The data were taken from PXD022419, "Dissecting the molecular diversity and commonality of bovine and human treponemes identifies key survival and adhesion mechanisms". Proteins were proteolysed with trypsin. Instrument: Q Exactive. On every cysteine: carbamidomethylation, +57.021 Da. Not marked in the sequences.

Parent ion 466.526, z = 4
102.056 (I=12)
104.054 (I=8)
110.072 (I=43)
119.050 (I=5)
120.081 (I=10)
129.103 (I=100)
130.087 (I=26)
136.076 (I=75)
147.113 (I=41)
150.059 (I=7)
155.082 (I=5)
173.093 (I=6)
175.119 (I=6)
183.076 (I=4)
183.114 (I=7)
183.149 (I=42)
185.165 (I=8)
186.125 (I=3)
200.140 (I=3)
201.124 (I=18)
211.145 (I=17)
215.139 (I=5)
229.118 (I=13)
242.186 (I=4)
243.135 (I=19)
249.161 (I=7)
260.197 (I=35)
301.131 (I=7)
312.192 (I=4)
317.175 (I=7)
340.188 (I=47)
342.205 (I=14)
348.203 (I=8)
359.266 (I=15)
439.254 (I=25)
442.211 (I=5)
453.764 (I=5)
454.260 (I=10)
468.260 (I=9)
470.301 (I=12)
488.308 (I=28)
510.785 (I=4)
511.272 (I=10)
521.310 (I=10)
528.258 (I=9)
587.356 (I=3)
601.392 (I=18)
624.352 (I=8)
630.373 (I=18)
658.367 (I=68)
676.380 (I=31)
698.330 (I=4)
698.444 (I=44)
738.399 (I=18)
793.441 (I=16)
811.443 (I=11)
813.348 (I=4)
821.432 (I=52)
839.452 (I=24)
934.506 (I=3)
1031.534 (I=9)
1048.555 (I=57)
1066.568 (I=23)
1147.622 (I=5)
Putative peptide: EAKPIHYINVPIEVLK, probability 99%
Modified residues: none; Cleavages seen: 9 of 15; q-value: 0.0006; Observed mass: 1862.075 Da; Stretches of unproven order: E1-H6, I8-N9
Interpreted peaks: 147.11: y1, 260.20: y2, 359.27: y3, 488.31: y4, 601.39: y5, 698.44: y6, 676.38: b6, 839.45: b7, 1066.57: b9, 129.10: y1-H2O, 130.09: y1-NH3, 242.19: y2-H2O, 470.30: y4-H2O, 183.08: b2-H2O, 521.31: b5-H2O, 658.37: b6-H2O, 821.43: b7-H2O, 1048.56: b9-H2O, 1147.62: b10-H2O, 793.44: b14-H2O++, 102.06: a1, 173.09: a2, 811.44: a7, 183.15: internal-PI-CO, 200.14: internal-AK, 201.12: internal-EV-CO, 211.15: internal-PI, 215.14: internal-IE-CO, 229.12: internal-EV, 243.14: internal-IE, 301.13: internal-HY, 340.19: internal-PIE, 342.21: internal-IEV, 348.20: internal-PIH, 439.25: internal-VPIE, 528.26: internal-HYIN, 624.35: internal-PIHYI, 738.40: internal-PIHYIN, 110.07: Imm-H, 136.08: Imm-Y